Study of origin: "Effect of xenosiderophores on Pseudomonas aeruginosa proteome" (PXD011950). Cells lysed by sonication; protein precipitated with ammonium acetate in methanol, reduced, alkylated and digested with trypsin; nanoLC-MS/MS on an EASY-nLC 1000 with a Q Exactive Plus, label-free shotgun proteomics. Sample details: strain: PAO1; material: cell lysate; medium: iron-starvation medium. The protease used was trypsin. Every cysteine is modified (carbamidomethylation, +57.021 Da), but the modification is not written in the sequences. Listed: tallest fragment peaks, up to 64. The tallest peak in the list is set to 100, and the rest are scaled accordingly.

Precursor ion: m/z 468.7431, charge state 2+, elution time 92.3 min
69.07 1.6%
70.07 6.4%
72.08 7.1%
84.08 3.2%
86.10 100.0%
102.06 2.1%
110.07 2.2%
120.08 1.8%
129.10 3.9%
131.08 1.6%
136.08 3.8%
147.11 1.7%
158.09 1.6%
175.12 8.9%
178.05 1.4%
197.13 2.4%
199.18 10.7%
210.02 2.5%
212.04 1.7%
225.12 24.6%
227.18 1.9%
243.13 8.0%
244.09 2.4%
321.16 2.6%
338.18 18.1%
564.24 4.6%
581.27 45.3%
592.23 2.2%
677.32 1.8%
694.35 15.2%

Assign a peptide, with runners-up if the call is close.
[+42.0106]-SLINEYR
Confidence: firm

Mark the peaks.
86.10 is Imm-L/I, 581.27 is y4, 225.12 is b2-H2O, 338.18 is y2, 694.35 is y5, 199.18 is int(LI-CO), 175.12 is y1, 243.13 is b2, 564.24 is y4-NH3, 136.08 is Imm-Y, 321.16 is y2-NH3, 244.09 is int(NE), 102.06 is a1, 227.18 is int(LI), 677.32 is y5-NH3, 158.09 is y1-NH3

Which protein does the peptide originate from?
MvaT (mvaT, Q9HW86), residues 2 to 8.

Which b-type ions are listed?
b2.